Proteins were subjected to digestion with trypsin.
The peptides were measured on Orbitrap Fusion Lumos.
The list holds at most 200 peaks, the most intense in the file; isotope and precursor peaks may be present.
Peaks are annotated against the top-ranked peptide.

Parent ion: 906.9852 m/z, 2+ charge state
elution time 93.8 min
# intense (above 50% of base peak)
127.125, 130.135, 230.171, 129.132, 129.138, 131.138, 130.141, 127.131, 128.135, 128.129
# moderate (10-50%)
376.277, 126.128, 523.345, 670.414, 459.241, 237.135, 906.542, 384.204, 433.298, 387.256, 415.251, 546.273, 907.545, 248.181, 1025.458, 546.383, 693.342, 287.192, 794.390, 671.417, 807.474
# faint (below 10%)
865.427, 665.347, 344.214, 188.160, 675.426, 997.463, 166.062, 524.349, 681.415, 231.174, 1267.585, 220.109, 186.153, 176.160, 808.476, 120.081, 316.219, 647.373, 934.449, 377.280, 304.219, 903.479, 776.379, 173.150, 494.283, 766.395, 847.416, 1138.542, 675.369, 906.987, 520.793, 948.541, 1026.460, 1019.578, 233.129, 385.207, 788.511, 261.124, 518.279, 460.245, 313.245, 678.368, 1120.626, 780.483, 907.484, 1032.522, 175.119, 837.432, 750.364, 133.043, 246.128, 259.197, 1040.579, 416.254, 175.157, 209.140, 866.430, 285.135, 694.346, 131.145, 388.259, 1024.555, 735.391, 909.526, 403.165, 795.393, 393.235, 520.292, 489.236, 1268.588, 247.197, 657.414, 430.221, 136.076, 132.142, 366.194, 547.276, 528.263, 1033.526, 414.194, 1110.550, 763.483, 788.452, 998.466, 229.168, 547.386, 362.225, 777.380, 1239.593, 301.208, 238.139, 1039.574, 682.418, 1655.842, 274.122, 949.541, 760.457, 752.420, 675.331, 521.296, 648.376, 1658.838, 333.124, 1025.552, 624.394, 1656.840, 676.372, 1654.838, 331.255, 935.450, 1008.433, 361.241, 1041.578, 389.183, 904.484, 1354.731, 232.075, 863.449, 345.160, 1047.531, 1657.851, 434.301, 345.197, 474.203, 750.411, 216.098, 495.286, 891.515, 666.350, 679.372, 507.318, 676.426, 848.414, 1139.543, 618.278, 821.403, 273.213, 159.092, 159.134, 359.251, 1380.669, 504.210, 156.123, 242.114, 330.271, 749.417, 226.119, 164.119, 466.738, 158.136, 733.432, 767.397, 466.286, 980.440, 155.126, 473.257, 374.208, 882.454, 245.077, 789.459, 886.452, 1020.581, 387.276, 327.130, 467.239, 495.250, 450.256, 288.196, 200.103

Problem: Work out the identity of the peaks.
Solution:
  127.125 tag reporter
  130.135 tag reporter
  230.171 intact tag
  129.132 tag reporter
  129.138 tag reporter
  131.138 tag reporter
  130.141 tag reporter
  127.131 tag reporter
  128.135 tag reporter
  128.129 tag reporter
  376.277 y1
  126.128 tag reporter
  459.241 b2
  433.298 y2
  546.273 b3
  1025.458 b7
  546.383 y3
  693.342 b4
  794.390 b5
  865.427 b6
  665.347 a4
  344.214 b1
  675.426 y4
  997.463 a7
  231.174 intact tag isotope
  1267.585 b9
  120.081 imm. F
  316.219 a1
  377.280 y1 isotope
  776.379 b5-18
  766.395 a5
  847.416 b6-18
  1138.542 b8
  906.987 precursor^2
  948.541 y6
  1026.460 b7 isotope
  1019.578 y7
  788.511 y5
  518.279 a3
  460.245 b2 isotope
  1120.626 y8
  907.484 precursor^2 isotope
  837.432 a6
  133.043 imm. C(cam)
  866.430 b6 isotope
  694.346 b4 isotope
  131.145 tag reporter
  403.165 internal-C[Carbamidomethyl]IE
  795.393 b5 isotope
  1268.588 b9 isotope
  657.414 y4-18
  132.142 tag reporter isotope
  547.276 b3 isotope
  528.263 b3-18
  1110.550 a8
  998.466 a7 isotope
  547.386 y3 isotope
  777.380 b5-18 isotope
  1239.593 a9
  949.541 y6 isotope
  675.331 b4-18
  333.124 internal-TAC[Carbamidomethyl]
  1008.433 b7-17
  1354.731 y10
  345.160 internal-AC[Carbamidomethyl]I
  434.301 y2 isotope
  474.203 internal-AC[Carbamidomethyl]IE
  666.350 a4 isotope
  676.426 y4 isotope
  848.414 b6-18 isotope
  1139.543 b8 isotope
  359.251 y1-17
  1380.669 b10
  767.397 a5 isotope
  1020.581 y7 isotope

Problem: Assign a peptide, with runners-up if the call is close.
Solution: [TMT6plex]-NDSFTAC[Carbamidomethyl]IELGK[TMT6plex] (confident)
Likely interfering peptide: [TMT6plex]-GQPYIDEVGTFK[TMT6plex]/2 at m/z 906.50, with b2 415.251, y2 523.345, y3 624.394, b4 675.369, y4 681.415, y5 780.483, b5 788.452, b6 903.479, y6 909.526, y7 1024.555, b7 1032.522